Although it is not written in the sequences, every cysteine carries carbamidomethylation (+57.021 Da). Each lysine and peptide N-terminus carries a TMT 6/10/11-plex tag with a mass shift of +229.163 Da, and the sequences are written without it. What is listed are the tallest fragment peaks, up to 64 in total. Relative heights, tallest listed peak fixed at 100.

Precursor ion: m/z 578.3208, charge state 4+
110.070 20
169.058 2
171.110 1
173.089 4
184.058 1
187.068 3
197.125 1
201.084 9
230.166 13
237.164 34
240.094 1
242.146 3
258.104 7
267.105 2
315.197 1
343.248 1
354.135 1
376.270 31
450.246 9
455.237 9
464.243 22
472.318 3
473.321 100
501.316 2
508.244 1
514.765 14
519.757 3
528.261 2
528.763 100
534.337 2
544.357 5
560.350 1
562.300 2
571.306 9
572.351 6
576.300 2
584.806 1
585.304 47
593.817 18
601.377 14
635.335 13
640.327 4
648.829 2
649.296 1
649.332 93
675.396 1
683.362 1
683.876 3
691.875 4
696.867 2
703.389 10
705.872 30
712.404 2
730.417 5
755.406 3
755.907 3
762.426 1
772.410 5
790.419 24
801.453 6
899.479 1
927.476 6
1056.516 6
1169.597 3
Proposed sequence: LGTAMSHEIQLVAEGAPK (prob. 0.99)
Modified residues: only the fixed ones; Formula: C96[13C]8H174N24[15N]2O30S; Calculated monoisotopic mass: 2309.2819 Da; Error: -12.0 ppm; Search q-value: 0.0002; Measured neutral mass: 2309.254 Da
Peak assignments: 376.270 y1 +K | 473.321 y2 +P | 237.164 y2²⁺ | 544.357 y3 +A | 601.377 y4 +G | 730.417 y5 +E | 801.453 y6 +A | 343.248 b1 +L | 501.316 b3 +GT | 572.351 b4 +A | 703.389 b5 +M | 790.419 b6 +S | 927.476 b7 +H | 464.243 b7²⁺ | 1056.516 b8 +E | 528.763 b8²⁺ | 1169.597 b9 +I | 585.304 b9²⁺ | 649.332 b10²⁺ +Q | 705.872 b11²⁺ +L | 755.406 b12²⁺ +V | 712.404 y5-H2O | 683.876 y11-NH3²⁺ | 772.410 b6-H2O | 455.237 b7-H2O²⁺ | 519.757 b8-H2O²⁺ | 576.300 b9-H2O²⁺ | 640.327 b10-H2O²⁺ | 696.867 b11-H2O²⁺ | 675.396 a5 | 762.426 a6 | 899.479 a7 | 169.058 internal-EG-H2O | 171.110 internal-VA | 173.089 internal-TA | 187.068 internal-EG | 201.084 internal-AE | 240.094 internal-AEG-H2O | 242.146 internal-IQ | 258.104 internal-AEG | 267.105 internal-HE | 354.135 internal-SHE | 508.244 internal-HEIQ | 110.070 imm H | 230.166 tag ion | 755.907 b12²⁺+i

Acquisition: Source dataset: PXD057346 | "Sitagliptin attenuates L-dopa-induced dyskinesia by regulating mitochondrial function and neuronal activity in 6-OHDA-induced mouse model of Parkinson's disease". organism=Mus musculus. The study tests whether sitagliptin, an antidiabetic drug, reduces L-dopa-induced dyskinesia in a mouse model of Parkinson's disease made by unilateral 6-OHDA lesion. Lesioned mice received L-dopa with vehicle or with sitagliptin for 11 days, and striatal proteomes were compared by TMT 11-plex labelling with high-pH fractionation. Proteolysis was carried out with trypsin. Spectra from Orbitrap Exploris 240, fragmentation method HCD.